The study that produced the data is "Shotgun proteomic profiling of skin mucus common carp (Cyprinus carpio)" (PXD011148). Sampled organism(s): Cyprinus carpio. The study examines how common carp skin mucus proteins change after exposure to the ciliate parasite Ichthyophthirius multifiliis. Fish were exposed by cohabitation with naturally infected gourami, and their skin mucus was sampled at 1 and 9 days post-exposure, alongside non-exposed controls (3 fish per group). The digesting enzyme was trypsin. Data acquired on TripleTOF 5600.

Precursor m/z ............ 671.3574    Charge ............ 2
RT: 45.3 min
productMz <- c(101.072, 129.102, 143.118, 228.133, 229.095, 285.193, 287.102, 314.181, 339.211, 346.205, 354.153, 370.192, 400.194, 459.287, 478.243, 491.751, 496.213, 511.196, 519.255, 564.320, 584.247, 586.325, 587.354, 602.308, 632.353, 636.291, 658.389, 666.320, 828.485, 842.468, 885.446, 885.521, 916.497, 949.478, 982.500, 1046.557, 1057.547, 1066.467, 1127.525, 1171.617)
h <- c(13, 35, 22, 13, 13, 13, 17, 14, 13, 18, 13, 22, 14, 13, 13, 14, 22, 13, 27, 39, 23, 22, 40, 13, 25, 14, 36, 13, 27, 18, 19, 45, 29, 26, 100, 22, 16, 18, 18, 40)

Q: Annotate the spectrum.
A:
ion	m/z
y4	346.205
y5	459.287
y7	587.354
y8	658.389
y10	828.485
y11	885.521
y13	1057.547
y15	1171.617
b3	228.133
y1-H2O	129.102
b7-H2O	496.213
b9-H2O	666.320
a2	143.118

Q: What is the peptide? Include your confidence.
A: GLGGGDGGLAGALAGAK
Confidence in the match: high

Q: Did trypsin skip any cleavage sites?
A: No site was missed.

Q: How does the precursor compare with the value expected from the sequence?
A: m/z calculated: 671.3597. Resulting error: -3.4 ppm.